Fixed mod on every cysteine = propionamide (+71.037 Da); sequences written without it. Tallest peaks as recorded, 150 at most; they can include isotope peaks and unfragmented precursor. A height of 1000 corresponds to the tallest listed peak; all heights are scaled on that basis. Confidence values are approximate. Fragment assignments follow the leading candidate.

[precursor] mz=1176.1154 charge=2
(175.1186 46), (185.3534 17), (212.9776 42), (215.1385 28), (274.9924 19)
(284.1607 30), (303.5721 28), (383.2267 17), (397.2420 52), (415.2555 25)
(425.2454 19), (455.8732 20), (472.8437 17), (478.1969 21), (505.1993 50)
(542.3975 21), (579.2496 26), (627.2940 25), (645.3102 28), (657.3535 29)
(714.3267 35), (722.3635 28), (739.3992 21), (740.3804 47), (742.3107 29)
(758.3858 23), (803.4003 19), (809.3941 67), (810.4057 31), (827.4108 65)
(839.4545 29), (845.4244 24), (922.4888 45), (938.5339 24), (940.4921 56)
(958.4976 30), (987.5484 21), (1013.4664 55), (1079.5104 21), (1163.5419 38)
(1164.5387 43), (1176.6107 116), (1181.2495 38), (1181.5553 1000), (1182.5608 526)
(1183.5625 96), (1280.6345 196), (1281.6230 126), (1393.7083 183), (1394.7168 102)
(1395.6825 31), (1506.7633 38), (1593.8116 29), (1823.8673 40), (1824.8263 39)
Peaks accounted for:
175.1186: y1
215.1385: internal LT
397.2420: b4-H2O
415.2555: b4
505.1993: y3-NH3
579.2496: y4
740.3804: b7-H2O
742.3107: y5
758.3858: b7
827.4108: b8-H2O
845.4244: b8
940.4921: b9-H2O
958.4976: b9
1013.4664: y8
1163.5419: y10-H2O
1164.5387: y10-NH3
1181.5553: y10
1182.5608: y10 iso1
1183.5625: y10 iso2
1280.6345: y11
1393.7083: y12
1394.7168: y12 iso1
1506.7633: y13
1593.8116: y14
1823.8673: y16
First choice: LSLTLDDSLLVPAGTLYGW[Dioxidation]ER (fairly confident, 85%)
Mods: dioxidation on W19 | Precursor mass error: +4.5 ppm | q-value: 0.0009 | Source protein: 3-hydroxyanthranilate 3,4-dioxygenase (HAAO, Q0VCA8) | Position in protein: 246-266 | Measured neutral mass: 2350.216 Da | Order not fixed by the main ion series: L1-T4, P12-A13, G14-L16, G18-E20

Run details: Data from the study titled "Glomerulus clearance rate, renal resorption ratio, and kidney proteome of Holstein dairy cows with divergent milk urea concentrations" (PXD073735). Species: Bos taurus. The sample: strain: German Holstein; material: kidney cortex and medulla; medium: total mixed ration, 15% crude protein. Cleavage enzyme: trypsin. Source instrument: Q Exactive HF.